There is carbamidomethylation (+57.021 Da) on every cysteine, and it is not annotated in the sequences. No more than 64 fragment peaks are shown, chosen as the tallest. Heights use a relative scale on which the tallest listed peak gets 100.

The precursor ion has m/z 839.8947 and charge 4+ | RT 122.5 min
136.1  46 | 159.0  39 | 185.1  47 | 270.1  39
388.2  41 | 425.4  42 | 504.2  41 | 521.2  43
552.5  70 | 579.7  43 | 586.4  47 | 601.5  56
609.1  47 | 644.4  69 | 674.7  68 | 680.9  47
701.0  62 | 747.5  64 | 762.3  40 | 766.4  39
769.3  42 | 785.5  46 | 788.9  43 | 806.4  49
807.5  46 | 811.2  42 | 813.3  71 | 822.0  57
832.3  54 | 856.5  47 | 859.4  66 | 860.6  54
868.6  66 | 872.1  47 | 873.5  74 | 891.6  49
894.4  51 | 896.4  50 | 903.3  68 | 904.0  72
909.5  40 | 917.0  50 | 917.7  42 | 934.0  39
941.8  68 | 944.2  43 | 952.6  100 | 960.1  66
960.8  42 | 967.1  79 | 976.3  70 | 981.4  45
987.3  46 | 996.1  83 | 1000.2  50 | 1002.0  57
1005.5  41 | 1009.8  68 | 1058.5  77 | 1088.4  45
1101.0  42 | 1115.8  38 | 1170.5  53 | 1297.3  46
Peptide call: NSDANVDDLNLAIANAALLDASASSRS[+79.9663]HS[+79.9663]RK - less likely; alternatively NSDANVDDLNLAIANAALLDASASS[+79.9663]RSHS[+79.9663]RK - less likely; alternatively NSDANVDDLNLAIANAALLDASASS[+79.9663]RS[+79.9663]HSRK - less likely; alternatively NSDANVDDLNLAIANAALLDASAS[+79.9663]SRSHS[+79.9663]RK - less likely
The site of the modification is ambiguous.
Fragment annotation (first sequence): 952.6 y26^3+ or y18-H3PO4^2+, 1058.5 b10 or y19^2+, 873.5 y15^2+, 1170.5 b24^2+, 806.4 b16^2+, 388.2 b4

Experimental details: Taxonomy: Saccharomyces cerevisiae. Proteins reduced/alkylated (TCEP, iodoacetamide), digested with LysC then trypsin, C18 desalted, phosphopeptides enriched with Ti(IV)-IMAC (flow-through kept for total protein); label-free LC-MS/MS on Orbitrap Fusion Lumos. The enzyme used for digestion was trypsin. The spectra were recorded on Orbitrap Fusion Lumos. Low-resolution MS/MS; allow 0.5 m/z on fragment masses.